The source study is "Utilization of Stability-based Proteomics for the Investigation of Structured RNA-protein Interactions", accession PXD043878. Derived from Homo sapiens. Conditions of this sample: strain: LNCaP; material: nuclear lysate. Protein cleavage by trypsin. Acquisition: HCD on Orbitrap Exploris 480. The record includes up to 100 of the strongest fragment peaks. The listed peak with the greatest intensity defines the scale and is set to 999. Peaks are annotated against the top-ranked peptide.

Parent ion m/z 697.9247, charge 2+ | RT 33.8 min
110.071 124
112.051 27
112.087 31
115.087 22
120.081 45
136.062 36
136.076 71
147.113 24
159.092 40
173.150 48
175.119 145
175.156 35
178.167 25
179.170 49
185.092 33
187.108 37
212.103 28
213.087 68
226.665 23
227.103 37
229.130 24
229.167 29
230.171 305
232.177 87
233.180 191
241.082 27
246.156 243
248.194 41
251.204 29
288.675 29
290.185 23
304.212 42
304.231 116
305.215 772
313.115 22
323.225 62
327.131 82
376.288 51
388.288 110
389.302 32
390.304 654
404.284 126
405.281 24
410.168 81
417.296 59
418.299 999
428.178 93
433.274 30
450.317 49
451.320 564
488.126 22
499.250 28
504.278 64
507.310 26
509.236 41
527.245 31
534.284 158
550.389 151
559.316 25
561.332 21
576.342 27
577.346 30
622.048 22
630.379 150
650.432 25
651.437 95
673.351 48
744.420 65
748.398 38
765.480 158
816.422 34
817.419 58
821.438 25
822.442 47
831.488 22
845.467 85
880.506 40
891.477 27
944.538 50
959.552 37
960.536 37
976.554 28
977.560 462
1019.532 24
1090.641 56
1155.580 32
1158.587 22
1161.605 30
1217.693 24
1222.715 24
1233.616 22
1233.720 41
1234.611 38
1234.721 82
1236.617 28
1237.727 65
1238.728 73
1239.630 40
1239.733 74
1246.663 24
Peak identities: 451.320 -> y1, 550.389 -> y2, 651.437 -> y3, 765.480 -> y4, 880.506 -> y5, 977.560 -> y6, 418.299 -> b1, 630.379 -> b3, 744.420 -> b4, 845.467 -> b5, 944.538 -> b6, 959.552 -> y6-H2O, 960.536 -> y6-NH3, 390.304 -> a1, 185.092 -> internal PD-CO, 213.087 -> internal PD, 327.131 -> internal PDN, 428.178 -> internal PDNT, 527.245 -> internal PDNTV, 305.215 -> whole tag
Top candidate: (+304.21)-LPDNTVK(+304.21)
Confidence: 99%
Lower-ranked matches: none in contention
PTMs: a TMTpro tag on the N-terminus and a TMTpro tag on K7; Molecular formula: C50[13C]14H109N11[15N]4O18; Theoretical neutral mass: 1393.8426 Da; Mass error: -5.6 ppm; Intensity explained: 52%; Protein match: Ladinin-1 (LAD1, O00515); Location: 397-403; Protein's organism: Homo sapiens; Residues whose order the peaks leave open: none